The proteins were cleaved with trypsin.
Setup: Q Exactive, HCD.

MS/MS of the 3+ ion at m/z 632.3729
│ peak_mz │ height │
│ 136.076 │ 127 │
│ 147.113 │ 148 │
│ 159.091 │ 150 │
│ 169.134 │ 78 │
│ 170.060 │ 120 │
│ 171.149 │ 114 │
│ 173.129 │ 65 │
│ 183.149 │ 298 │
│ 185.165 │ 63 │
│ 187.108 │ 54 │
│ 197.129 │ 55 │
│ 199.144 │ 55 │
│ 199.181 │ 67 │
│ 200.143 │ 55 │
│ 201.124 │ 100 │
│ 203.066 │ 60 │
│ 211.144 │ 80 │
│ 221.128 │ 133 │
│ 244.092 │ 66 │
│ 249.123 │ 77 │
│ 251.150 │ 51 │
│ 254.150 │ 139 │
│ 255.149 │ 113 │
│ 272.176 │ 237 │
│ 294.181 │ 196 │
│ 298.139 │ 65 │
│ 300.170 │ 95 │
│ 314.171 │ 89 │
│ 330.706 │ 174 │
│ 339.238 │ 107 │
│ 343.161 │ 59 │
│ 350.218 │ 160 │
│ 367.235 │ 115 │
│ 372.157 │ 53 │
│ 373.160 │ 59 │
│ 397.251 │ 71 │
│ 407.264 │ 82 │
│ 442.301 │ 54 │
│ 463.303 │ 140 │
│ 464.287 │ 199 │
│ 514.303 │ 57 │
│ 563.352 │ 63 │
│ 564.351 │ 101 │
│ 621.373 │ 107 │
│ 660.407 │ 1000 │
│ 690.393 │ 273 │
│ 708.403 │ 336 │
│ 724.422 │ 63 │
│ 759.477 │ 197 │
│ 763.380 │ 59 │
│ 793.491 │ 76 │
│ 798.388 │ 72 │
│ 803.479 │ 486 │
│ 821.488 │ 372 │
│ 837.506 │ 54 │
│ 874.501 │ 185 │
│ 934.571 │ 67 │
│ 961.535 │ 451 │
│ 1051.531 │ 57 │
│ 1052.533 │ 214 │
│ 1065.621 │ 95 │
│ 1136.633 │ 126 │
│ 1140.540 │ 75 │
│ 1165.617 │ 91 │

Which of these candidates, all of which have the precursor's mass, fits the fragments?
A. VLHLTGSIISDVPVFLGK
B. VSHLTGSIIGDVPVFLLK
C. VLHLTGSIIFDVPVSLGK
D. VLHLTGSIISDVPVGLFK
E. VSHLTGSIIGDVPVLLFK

Selected: D, VLHLTGSIISDVPVGLFK. Matched b and y fragment ions: 16 for A, 2 for B, 9 for C, 18 for D and 4 for E.

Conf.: high, 99%
Peaks accounted for:
147.11,y1
169.13,int VP-CO
173.13,int SI-CO
185.17,a2
197.13,int VP
201.12,int SI
203.07,int SD
251.15,int LH
254.15,int PVG
294.18,y2
330.71,y6++
350.22,b3
367.24,int PVGL
407.26,y3
463.30,b4
464.29,y4
514.30,int PVGLF
563.35,y5
564.35,b5
621.37,b6
660.41,y6
690.39,b7-H2O
708.40,b7
759.48,y7
793.49,a8
803.48,b8-H2O
821.49,b8
874.50,y8
934.57,b9
961.54,y9
1136.63,b11